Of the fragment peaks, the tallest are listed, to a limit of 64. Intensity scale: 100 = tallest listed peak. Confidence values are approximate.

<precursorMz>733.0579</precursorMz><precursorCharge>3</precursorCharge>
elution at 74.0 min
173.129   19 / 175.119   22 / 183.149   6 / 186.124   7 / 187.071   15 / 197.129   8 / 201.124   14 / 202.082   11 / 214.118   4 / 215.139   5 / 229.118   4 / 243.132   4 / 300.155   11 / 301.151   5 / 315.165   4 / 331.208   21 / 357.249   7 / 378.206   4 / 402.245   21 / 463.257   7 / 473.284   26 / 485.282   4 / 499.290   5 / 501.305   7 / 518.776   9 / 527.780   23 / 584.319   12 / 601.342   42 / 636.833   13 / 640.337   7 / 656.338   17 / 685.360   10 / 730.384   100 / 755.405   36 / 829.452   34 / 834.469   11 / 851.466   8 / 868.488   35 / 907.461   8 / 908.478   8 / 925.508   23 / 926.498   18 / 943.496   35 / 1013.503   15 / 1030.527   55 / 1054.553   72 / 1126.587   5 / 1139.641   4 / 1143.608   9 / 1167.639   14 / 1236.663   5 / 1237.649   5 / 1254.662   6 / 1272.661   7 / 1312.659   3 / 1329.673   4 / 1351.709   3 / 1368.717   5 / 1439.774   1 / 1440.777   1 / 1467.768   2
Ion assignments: 175.119 (y1 +R); 331.208 (y3 +GV); 402.245 (y4 +A); 473.284 (y5 +A); 601.342 (y6 +Q); 730.384 (y7 +E); 829.452 (y8 +V); 943.496 (y9 +N); 1030.527 (y10 +S); 1143.608 (y11 +L); 1272.661 (y12 +E); 636.833 (y12++); 1329.673 (y13 +G); 656.338 (b5); 755.405 (b6 +V); 378.206 (b6++); 868.488 (b7 +L); 925.508 (b8 +G); 463.257 (b8++); 1054.553 (b9 +E); 527.780 (b9++); 1167.639 (b10 +L); 584.319 (b10++); 1254.662 (b11 +S); 1368.717 (b12 +N); 1467.768 (b13 +V); 1013.503 (y10-NH3); 1126.587 (y11-NH3); 1312.659 (y13-NH3); 851.466 (b7-NH3); 908.478 (b8-NH3); 518.776 (b9-H2O++); 1236.663 (b11-H2O); 1237.649 (b11-NH3); 1139.641 (a10); 173.129 (internal LS-CO); 186.124 (internal NV-CO); 187.071 (internal GE); 201.124 (internal LS); 202.082 (internal SN); 214.118 (internal NV); 215.139 (internal EL-CO); 229.118 (internal EV); 243.132 (internal EL); 300.155 (internal LGE); 301.151 (internal SNV); 315.165 (internal LSN)
Sequence: QLREEVLGELSNVEQAAGVR
Assignment confidence: 99%
Not ruled out: nothing close
Modifications: none | Formula: C92H157N29O33 | Calculated mass: 2196.1499 Da | Error: +0.9 ppm | Cleavages seen: 14 of 19 | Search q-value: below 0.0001

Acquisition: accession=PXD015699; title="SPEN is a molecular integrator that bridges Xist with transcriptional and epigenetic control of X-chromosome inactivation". Material from Mus musculus was analysed. Conditions of this sample: material: nuclear extract; extract: GFP-trap immunoprecipitate. Proteolytic enzyme: trypsin. Instrument: Q Exactive HF-X; fragmentation: HCD.